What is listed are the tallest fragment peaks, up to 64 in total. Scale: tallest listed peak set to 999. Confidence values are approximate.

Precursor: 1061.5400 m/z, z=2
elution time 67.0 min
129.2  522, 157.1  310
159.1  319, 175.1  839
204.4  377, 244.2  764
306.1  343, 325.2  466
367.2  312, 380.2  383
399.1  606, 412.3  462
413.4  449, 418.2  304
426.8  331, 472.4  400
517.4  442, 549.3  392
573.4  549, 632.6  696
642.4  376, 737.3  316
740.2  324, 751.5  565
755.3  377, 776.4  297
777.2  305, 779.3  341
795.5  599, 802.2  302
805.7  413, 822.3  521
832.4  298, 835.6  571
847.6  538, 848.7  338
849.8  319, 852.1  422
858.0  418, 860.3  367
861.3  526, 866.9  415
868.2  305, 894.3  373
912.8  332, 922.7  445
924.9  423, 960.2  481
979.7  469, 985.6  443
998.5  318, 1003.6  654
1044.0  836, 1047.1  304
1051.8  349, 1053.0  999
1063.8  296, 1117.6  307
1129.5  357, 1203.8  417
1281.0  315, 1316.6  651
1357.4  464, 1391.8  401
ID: SASALGATFLTVHAYPQTMR, high, 99%
Modifications: none
Molecular formula: C94H148N26O28S
Calculated mass: 2121.0677 Da
Bonds covered: 8 of 19
Organism: Methylorubrum extorquens
Observed mass: 2121.065 Da
Annotation:
b2: 159.1
y1: 175.1
y2: 306.1
b5-H2O: 412.3
y5: 632.6
y6: 795.5
y8: 1003.6
parent-H2O^2: 1053.0
y10: 1203.8
y11: 1316.6

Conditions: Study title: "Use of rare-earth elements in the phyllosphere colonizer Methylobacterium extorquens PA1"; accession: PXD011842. Species: Methylorubrum extorquens PA1. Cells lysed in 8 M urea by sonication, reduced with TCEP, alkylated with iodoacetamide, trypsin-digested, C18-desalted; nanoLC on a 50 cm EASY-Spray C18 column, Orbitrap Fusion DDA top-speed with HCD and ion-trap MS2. The sample: strain: PA1; material: bacterial cells. The enzyme used for digestion was trypsin. Which instrument and fragmentation? Orbitrap Fusion and HCD. Fragments were measured at unit resolution, so match them within 0.5 m/z.